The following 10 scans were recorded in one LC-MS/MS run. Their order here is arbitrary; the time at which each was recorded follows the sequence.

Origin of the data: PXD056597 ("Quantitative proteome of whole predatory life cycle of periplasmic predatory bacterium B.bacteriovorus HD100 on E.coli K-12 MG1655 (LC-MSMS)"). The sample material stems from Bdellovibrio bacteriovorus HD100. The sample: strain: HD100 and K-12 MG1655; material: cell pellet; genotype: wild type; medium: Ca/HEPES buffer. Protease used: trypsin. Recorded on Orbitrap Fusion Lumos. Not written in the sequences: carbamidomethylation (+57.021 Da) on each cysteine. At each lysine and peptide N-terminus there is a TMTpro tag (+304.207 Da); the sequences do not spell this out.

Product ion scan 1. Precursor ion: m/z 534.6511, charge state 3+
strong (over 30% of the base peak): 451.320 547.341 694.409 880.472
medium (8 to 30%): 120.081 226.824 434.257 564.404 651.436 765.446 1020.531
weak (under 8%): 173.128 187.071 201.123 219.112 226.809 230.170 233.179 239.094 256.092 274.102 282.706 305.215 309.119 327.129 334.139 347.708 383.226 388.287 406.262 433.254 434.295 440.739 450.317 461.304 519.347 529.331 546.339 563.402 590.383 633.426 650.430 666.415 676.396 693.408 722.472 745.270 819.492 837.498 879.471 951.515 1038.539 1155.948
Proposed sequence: ELFADASIK
Reliability: secure
Peak labels:
451.320 y1
547.341 b2
694.409 b3
880.472 b5
564.404 y2
434.257 b1
120.081 immonium F
651.436 y3
765.446 b4
1020.531 b7-H2O
173.128 int. SI-CO
334.139 int. FAD
187.071 int. AD
666.415 a3
519.347 a2
1038.539 b7
256.092 int. DAS-H2O
951.515 b6
305.215 whole tag
722.472 y4
406.262 a1
837.498 y5
529.331 b2-H2O
219.112 int. FA
274.102 int. DAS
819.492 y5-H2O
676.396 b3-H2O
434.295 y1-NH3
633.426 y3-H2O
201.123 int. SI
282.706 y2++
Retention time: 73.7 min

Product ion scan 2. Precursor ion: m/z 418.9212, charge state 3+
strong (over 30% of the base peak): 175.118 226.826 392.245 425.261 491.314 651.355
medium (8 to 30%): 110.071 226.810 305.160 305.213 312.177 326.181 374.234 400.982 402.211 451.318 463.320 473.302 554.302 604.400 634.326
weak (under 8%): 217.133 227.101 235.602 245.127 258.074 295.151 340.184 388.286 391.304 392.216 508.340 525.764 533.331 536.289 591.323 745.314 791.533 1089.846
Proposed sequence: SVLPELHR
Reliability: secure
Peak labels:
491.314 b2
651.355 y5
392.245 b1
175.118 y1
425.261 y3
463.320 a2
554.302 y4
604.400 b3
473.302 b2-H2O
326.181 y5++
305.213 whole tag
634.326 y5-NH3
110.071 immonium H
312.177 y2
536.289 y4-H2O
227.101 int. PE
295.151 y2-NH3
340.184 int. LPE
Retention time: 54.2 min

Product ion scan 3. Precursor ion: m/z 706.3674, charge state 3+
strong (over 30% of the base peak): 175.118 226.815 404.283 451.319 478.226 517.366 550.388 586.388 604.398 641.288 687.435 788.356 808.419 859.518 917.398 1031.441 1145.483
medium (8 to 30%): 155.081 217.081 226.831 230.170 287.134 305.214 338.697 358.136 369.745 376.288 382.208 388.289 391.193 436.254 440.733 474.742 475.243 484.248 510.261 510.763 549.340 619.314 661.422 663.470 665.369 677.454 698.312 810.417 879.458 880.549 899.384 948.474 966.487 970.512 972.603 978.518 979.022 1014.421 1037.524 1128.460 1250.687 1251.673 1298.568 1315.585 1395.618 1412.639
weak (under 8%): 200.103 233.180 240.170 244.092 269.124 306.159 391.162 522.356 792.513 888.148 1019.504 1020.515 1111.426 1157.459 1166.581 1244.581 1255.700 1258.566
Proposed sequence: VISTPGLNNEFYSSER
Reliability: secure
Peak labels:
788.356 y6
404.283 b1
517.366 b2
641.288 y5
604.398 b3
687.435 b4-H2O
1145.483 y9
586.388 b3-H2O
859.518 b6
1031.441 y8
917.398 y7
175.118 y1
478.226 y4
382.208 int. PGLN
155.081 int. PG
376.288 a1
1128.460 y9-NH3
305.214 whole tag
1412.639 y12
1315.585 y11
972.603 b7
698.312 y12-NH3++
1298.568 y11-NH3
287.134 y2-NH3
391.193 y3
899.384 y7-H2O
1395.618 y12-NH3
1014.421 y8-NH3
358.136 int. NNE
217.081 int. SE
391.162 int. NEF
1258.566 y10
244.092 int. NE
Probably mixed in: MLSGDASAQASELVK, charge 3, m/z 705.72; its peaks: y1 451.319, b2 549.340, y2 550.388, y3 663.470, y4 792.513, b5 808.419, b6 879.458, b7 966.487, b8 1037.524
Retention time: 69.5 min

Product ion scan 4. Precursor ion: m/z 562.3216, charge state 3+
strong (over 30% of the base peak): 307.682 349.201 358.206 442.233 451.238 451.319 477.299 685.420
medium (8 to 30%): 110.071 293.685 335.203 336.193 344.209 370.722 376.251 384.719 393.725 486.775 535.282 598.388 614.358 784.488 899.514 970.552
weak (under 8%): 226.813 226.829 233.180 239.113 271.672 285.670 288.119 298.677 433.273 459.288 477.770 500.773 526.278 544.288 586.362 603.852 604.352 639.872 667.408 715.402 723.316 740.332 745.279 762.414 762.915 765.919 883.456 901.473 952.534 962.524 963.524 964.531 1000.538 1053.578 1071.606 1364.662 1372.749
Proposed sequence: ATHTADVSFK
Reliability: secure
Peak labels:
451.238 b6++
685.420 y3
358.206 b4++
477.299 b2
307.682 b3++
442.233 b6-H2O++
451.319 y1
349.201 b4-H2O++
598.388 y2
110.071 immonium H
384.719 b5-H2O++
784.488 y4
899.514 y5
376.251 b1
614.358 b3
535.282 b8-H2O++
393.725 b5++
970.552 y6
288.119 int. TAD
298.677 b3-H2O++
459.288 b2-H2O
901.473 b6
500.773 b7++
586.362 a3
544.288 b8++
239.113 int. TH
715.402 b4
883.456 b6-H2O
1000.538 b7
667.408 y3-H2O
1071.606 y7
952.534 y6-H2O
Retention time: 48.5 min

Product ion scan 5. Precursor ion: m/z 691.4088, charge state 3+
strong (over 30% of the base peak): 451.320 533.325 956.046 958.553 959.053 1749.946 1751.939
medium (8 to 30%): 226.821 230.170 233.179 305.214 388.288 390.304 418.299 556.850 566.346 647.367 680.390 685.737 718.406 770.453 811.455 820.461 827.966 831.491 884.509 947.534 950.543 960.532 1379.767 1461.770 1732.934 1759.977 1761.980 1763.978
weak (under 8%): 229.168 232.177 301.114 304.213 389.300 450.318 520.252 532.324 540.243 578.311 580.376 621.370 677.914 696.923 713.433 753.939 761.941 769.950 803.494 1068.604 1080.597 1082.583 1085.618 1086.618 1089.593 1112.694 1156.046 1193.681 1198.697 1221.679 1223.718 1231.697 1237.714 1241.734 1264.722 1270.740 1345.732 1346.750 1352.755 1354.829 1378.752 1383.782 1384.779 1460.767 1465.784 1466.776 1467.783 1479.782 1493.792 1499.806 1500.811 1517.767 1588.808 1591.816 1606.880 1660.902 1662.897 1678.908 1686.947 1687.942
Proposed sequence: IDNALEKNDK
Reliability: secure
Peak labels:
451.320 y1
533.325 b2
811.455 b9++
305.214 whole tag
770.453 y8++
718.406 b4
418.299 b1
680.390 y3
827.966 y9++
960.532 b6
647.367 b3
556.850 y4++
831.491 b5
685.737 parent-NH3+++
390.304 a1
566.346 y2
621.370 y5++
677.914 y6++
713.433 y7++
1241.734 y5
696.923 b7++
1112.694 y4
753.939 b8++
1354.829 y6
761.941 y8-NH3++
803.494 a5
1223.718 y5-H2O
301.114 int. DNA
Retention time: 55.6 min

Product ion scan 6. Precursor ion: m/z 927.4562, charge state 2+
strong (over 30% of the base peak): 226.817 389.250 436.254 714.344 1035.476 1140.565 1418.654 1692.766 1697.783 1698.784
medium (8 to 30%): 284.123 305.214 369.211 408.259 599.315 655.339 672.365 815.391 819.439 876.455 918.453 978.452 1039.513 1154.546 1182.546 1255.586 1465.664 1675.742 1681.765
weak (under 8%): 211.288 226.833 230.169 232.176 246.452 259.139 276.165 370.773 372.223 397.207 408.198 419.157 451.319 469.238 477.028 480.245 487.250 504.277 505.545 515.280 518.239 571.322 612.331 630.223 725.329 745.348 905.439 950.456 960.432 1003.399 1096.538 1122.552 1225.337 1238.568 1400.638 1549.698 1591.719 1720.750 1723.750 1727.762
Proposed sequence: MYDTYGFPADLTR
Reliability: secure
Peak labels:
389.250 y3
1140.565 y10
714.344 b3
436.254 b1
1035.476 b6
1418.654 y12
1182.546 b7
672.365 y6
876.455 y8
408.259 a1
1255.586 y11
284.123 int. PAD
815.391 b4
655.339 y6-NH3
1154.546 a7
978.452 b5
1039.513 y9
1465.664 b10
819.439 y7
305.214 whole tag
918.453 parent-H2O++
599.315 b2
259.139 y2-NH3
950.456 a5
397.207 int. PADL
276.165 y2
1122.552 y10-H2O
571.322 a2
372.223 y3-NH3
487.250 y4-NH3
504.277 y4
1238.568 y11-NH3
1400.638 y12-H2O
Retention time: 78.2 min

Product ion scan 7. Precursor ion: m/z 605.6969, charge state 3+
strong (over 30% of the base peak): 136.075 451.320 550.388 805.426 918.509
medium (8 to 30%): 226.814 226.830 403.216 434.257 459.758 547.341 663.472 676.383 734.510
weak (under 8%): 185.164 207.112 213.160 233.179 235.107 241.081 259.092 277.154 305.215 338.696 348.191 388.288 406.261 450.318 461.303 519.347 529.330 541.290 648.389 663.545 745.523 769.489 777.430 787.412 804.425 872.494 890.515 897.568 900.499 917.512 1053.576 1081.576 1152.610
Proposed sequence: EIEEIYALVK
Reliability: secure
Peak labels:
805.426 b4
451.320 y1
918.509 b5
550.388 y2
136.075 immonium Y
663.472 y3
676.383 b3
547.341 b2
734.510 y4
434.257 b1
1152.610 b7
777.430 a4
1081.576 b6
235.107 int. YA
890.515 a5
897.568 y5
900.499 b5-H2O
305.215 whole tag
207.112 int. YA-CO
259.092 int. EE
185.164 int. LV-CO
787.412 b4-H2O
348.191 int. IYA
277.154 int. IY
648.389 a3
241.081 int. EE-H2O
406.261 a1
529.330 b2-H2O
1053.576 a6
213.160 int. LV
519.347 a2
Retention time: 87.5 min

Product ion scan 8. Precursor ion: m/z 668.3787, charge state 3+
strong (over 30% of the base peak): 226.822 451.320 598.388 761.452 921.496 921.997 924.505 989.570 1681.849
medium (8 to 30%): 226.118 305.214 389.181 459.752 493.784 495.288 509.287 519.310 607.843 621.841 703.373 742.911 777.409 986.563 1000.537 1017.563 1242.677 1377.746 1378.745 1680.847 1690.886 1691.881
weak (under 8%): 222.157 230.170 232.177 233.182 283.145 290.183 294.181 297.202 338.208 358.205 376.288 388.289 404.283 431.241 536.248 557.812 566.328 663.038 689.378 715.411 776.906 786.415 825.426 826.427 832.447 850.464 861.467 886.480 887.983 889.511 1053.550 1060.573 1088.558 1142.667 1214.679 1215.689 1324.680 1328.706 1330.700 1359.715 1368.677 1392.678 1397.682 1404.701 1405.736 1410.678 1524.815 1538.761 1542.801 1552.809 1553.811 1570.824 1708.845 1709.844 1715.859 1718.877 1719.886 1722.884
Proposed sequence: VDRGEGVPQYFK
Reliability: secure
Peak labels:
989.570 a7
598.388 y2
761.452 y3
451.320 y1
1017.563 b7
621.841 b9++
986.563 y5
703.373 b10++
1000.537 b7-NH3
459.752 b6++
509.287 b7++
1242.677 b9
493.784 y5++
519.310 b2
389.181 int. PQY
1378.745 a10 iso1
742.911 y10++
305.214 whole tag
1377.746 a10
557.812 b8++
431.241 b5++
1524.815 a11
1215.689 a9 iso1
1405.736 b10
1214.679 a9
861.467 b5
889.511 y4
404.283 b1
1553.811 b11 iso1
1552.809 b11
776.906 b11++
536.248 int. PQYF
715.411 b4-NH3
1328.706 y9
338.208 b3++
376.288 a1
358.205 b4-NH3++
Retention time: 59.6 min

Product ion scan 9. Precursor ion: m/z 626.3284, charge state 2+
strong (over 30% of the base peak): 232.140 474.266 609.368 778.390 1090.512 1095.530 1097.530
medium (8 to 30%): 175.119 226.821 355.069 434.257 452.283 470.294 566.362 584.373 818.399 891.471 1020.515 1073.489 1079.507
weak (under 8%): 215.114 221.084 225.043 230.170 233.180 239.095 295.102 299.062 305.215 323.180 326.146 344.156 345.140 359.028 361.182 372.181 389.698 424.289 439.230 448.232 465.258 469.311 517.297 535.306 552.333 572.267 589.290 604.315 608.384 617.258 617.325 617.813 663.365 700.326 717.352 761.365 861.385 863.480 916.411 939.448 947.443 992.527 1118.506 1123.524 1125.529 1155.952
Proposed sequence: ETQDLEGR
Reliability: secure
Peak labels:
474.266 y4
778.390 b4
232.140 y2
175.119 y1
818.399 y7
434.257 b1
1020.515 b6
891.471 b5
535.306 b2
305.215 whole tag
589.290 y5
345.140 int. TQD
617.325 parent-H2O++
663.365 b3
361.182 y3
215.114 y2-NH3
863.480 a5
572.267 y5-NH3
344.156 y3-NH3
717.352 y6
992.527 a6
617.813 parent-NH3++
761.365 b4-NH3
700.326 y6-NH3
517.297 b2-H2O
Retention time: 33.2 min

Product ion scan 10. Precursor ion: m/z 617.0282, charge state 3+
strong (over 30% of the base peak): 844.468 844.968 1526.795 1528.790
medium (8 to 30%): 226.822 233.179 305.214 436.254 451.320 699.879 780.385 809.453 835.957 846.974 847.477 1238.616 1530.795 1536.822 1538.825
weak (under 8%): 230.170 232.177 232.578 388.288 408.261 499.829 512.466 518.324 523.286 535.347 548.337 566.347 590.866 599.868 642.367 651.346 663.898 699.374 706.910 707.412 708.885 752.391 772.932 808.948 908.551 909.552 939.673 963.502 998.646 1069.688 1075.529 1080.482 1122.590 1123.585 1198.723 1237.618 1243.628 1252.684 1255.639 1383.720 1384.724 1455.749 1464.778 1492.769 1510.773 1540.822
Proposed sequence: MSQEAKDK
Reliability: secure
Peak labels:
451.320 y1
699.879 b7++
305.214 whole tag
436.254 b1
780.385 b4
707.412 y7++
566.347 y2
535.347 y4++
651.346 b3
523.286 b2
642.367 b6++
408.261 a1
599.868 y5++
752.391 a4
1069.688 y4
998.646 y3
663.898 y6++
1198.723 y5
548.337 y2-H2O
499.829 y3++
590.866 y5-H2O++
Retention time: 41.4 min